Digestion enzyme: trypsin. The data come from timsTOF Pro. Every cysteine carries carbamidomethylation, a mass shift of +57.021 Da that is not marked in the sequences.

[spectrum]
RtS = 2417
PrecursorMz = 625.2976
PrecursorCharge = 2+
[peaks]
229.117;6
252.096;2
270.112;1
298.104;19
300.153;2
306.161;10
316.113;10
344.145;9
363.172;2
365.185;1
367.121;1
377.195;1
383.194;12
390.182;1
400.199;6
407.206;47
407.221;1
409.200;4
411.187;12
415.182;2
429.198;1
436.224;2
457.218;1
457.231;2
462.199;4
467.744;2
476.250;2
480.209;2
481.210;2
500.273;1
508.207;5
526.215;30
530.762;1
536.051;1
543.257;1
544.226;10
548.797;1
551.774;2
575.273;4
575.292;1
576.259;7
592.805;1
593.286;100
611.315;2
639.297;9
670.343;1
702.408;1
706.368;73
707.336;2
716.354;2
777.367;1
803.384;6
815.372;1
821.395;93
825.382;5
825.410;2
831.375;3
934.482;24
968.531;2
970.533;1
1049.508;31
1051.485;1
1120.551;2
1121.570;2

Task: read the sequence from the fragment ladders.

Precursor m/z 625.2976 at 2+ works out to 1248.581 Da neutral mass.

y series, C-terminal residue first, counted from water plus a proton (19.018):
y2 306.161: +287.143 = a gap (could be M + R, or T + W, in either order)
y3 407.206: +101.045 = T
y4 593.286: +186.080 = W
y5 706.368: +113.082 = L/I
y6 821.395: +115.027 = D
y7 934.482: +113.087 = L/I
y8 1049.508: +115.026 = D
y9 1120.551: +71.043 = A
From the last y ion to the whole peptide (MH+): 129.04 = E

b ladder, read from the N-terminal end, beginning with a proton (1.007):
b 316.113: +315.106 = a gap (could be E + W, in either order)
b 429.198: +113.085 = L/I
b 544.226: +115.028 = D

Reading, N- to C-terminus: EADLDLWT[287.143 Da] (unresolved stretches are given as masses). L is written for L/I.

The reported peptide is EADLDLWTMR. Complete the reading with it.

287.143: MR, 287.142 by calculation
Calculated mass 1248.581 Da; observed 1248.581 Da.

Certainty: almost certain
Fragment ions: 229.117: internal DL; 298.104: b(3)-18; 300.153: internal ADL; 306.161: y(2); 316.113: b(3); 344.145: internal DLD; 390.182: y(3)-17; 407.206: y(3); 411.187: b(4)-18; 415.182: internal ADLD; 429.198: b(4); 457.231: internal DLDL; 467.744: y(7)(2+); 526.215: b(5)-18; 544.226: b(5); 551.774: y(9)-18(2+); 575.273: y(4)-18; 576.259: y(4)-17; 593.286: y(4); 639.297: b(6)-18; 706.368: y(5); 803.384: y(6)-18; 821.395: y(6); 825.382: b(7)-18; 934.482: y(7); 1049.508: y(8); 1120.551: y(9)